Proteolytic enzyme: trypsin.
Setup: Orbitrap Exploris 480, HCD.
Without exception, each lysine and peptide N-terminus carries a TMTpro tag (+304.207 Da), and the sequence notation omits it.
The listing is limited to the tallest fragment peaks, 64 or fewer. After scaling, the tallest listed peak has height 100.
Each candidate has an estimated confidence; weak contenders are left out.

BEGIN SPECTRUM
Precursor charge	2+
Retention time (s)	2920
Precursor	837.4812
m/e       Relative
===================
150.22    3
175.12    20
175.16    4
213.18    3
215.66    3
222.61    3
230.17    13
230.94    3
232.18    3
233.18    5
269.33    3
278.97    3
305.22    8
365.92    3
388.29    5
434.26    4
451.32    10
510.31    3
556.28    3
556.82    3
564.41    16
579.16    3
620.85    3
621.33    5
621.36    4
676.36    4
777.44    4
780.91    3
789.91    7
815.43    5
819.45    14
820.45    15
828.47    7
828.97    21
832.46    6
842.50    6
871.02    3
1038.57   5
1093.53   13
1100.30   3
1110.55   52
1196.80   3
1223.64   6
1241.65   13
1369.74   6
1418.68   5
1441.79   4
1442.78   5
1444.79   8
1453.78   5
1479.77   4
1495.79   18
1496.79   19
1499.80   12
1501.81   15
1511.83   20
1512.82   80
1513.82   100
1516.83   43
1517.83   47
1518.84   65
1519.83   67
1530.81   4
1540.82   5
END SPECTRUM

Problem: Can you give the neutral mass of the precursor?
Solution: Applying (m/z − 1.00728) × 2 yields 1672.948 Da.

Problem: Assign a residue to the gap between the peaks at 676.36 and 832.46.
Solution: The peaks are 156.10 apart, matching arginine (R) with residue mass 156.10.

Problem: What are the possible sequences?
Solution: EQNRYDLK (prob. 95%)

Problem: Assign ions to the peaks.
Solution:
y1: 451.32
y2: 564.41
y4: 842.50
y6^2+: 556.82
y7^2+: 620.85
b1: 434.26
b3: 676.36
b4: 832.46
b6: 1110.55
b7: 1223.64
b4-NH3: 815.43
b6-NH3: 1093.53
precursor-H2O^2+: 828.47
precursor-NH3^2+: 828.97
cleaved tag: 305.22
y7^2+ 13C: 621.36

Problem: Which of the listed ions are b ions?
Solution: b1, b3, b4, b6 and b7.